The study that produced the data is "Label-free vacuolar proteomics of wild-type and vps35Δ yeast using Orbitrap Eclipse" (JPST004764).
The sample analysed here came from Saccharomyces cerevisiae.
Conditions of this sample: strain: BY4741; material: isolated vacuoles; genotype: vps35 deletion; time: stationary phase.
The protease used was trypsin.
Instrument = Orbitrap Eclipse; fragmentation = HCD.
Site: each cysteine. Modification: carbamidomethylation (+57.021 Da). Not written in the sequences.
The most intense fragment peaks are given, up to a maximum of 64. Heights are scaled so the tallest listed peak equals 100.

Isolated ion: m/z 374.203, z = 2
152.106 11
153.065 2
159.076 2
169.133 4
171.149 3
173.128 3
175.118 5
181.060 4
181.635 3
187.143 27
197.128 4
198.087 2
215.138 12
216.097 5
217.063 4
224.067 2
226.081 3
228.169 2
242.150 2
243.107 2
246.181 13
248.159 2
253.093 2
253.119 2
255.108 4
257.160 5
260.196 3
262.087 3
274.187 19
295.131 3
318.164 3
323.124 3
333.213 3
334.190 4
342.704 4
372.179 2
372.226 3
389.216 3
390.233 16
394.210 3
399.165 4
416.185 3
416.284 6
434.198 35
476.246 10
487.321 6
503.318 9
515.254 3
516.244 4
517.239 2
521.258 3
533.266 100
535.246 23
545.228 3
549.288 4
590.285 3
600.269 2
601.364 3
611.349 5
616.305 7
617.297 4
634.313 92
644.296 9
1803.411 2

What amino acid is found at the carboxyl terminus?
Valine, i.e. V.

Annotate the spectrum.
274.19 y2, 389.22 y3, 476.25 y4, 533.27 y5, 634.31 y6, 215.14 b2, 257.16 y2-NH3, 515.25 y5-H2O, 516.24 y5-NH3, 616.31 y6-H2O, 197.13 b2-H2O, 187.14 a2, 159.08 internal-TG, 416.19 internal-GSDR

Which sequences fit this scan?
LTGSDRV - 99%

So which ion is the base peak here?
m/z 533.266 represents y5, namely the last 5 residues (GSDRV), charge 1+.